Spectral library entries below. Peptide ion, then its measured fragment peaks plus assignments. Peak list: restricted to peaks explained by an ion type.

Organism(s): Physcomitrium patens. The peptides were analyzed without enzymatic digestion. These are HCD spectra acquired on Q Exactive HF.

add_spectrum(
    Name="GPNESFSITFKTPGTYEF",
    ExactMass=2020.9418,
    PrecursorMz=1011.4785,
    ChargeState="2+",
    moz=np.array([1625.791, 1624.792, 1537.757, 1390.688, 1309.643, 1303.656, 1291.628, 1190.573, 1089.526, 942.458, 832.385, 814.365, 796.360, 719.300, 713.315, 695.306, 632.269, 615.244, 614.258, 548.236, 485.200, 468.176, 419.194, 398.168, 381.141, 370.173, 341.146, 293.114, 277.119, 269.125, 265.119, 212.103]),
    abundance=np.array([19, 15, 17, 32, 36, 18, 7, 58, 21, 23, 8, 36, 7, 8, 100, 8, 22, 8, 11, 15, 15, 10, 8, 25, 12, 8, 12, 17, 19, 10, 8, 9]),
    annotation=["y14 isotope", "y14", "y13", "y12", "b12", "y11", "b12-H2O", "y10", "y9", "y8", "b8", "y7", "y7-H2O", "b7", "y6", "y6-H2O", "b6", "b6-NH3", "b6-H2O", "int. PGTYE", "b5", "b5-NH3", "int. PGTY", "b4", "b4-NH3", "a4", "int. PNE", "int. YE", "y2-H2O", "b3", "int. TY", "int. PN"]
)
Confidence in the match: 0.99

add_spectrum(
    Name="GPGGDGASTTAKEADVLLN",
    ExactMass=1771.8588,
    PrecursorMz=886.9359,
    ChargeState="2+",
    moz=np.array([1527.729, 1414.645, 1389.716, 1315.580, 1261.667, 1200.553, 1000.469, 878.427, 872.378, 820.911, 811.907, 764.369, 755.364, 707.827, 698.822, 658.293, 512.211, 494.200, 384.152, 359.229, 246.145, 229.118, 227.175, 199.180]),
    abundance=np.array([100, 88, 22, 43, 29, 43, 27, 35, 25, 36, 20, 83, 44, 87, 41, 67, 33, 40, 61, 24, 85, 21, 47, 24]),
    annotation=["b17", "b16", "y14", "b15", "y12", "b14", "b12", "parent-NH3^2+", "b11", "b18^2+", "b18-H2O^2+", "b17^2+", "b17-H2O^2+", "b16^2+", "b16-H2O^2+", "b15^2+", "b7", "b7-H2O", "b5", "y3", "y2", "y2-NH3", "int. LL", "int. LL-CO"]
)
Confidence in the match: 0.99

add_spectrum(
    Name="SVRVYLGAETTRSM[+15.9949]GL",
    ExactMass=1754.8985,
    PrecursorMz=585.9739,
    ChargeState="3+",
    moz=np.array([1038.489, 1020.478, 981.470, 975.526, 910.432, 892.421, 846.484, 818.489, 812.910, 784.400, 781.389, 775.448, 718.425, 717.390, 690.431, 680.341, 667.365, 616.342, 605.342, 580.304, 579.293, 564.641, 423.746, 189.123]),
    abundance=np.array([19, 12, 10, 35, 41, 21, 78, 19, 33, 44, 100, 84, 50, 31, 12, 46, 20, 12, 39, 9, 19, 25, 13, 24]),
    annotation=["y10", "y10-H2O", "y9", "b9", "y8", "y8-H2O", "b8", "a8", "b15^2+", "b14^2+", "y7", "b7", "b6", "y7-CH4SO", "a6", "y6", "b12^2+", "y6-CH4SO", "b5", "parent-NH3^3+", "y5", "parent-CH4SO^3+", "b8^2+", "y2"]
)
Confidence in the match: 0.99

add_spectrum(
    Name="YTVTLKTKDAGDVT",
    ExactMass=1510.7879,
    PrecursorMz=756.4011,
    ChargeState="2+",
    moz=np.array([1293.667, 1247.683, 1148.615, 1047.569, 1029.558, 934.485, 806.391, 747.396, 696.873, 687.867, 687.330, 674.869, 647.339, 638.335, 624.346, 560.309, 515.284, 465.235, 447.225, 346.177, 265.119, 247.108, 237.124, 219.134, 201.123, 136.076]),
    abundance=np.array([24, 18, 43, 29, 77, 47, 28, 31, 46, 15, 13, 17, 100, 15, 29, 15, 13, 20, 22, 53, 51, 41, 44, 12, 13, 24]),
    annotation=["b12", "y12", "y11", "y10", "y10-H2O", "y9", "y8", "parent-H2O^2+", "b13^2+", "b13-H2O^2+", "y7-H2O", "y13^2+", "b12^2+", "b12-H2O^2+", "y12^2+", "b5-H2O", "y10-H2O^2+", "b4", "b4-H2O", "b3-H2O", "b2", "b2-H2O", "a2", "y2", "y2-H2O", "imm Y"]
)
Confidence in the match: 0.99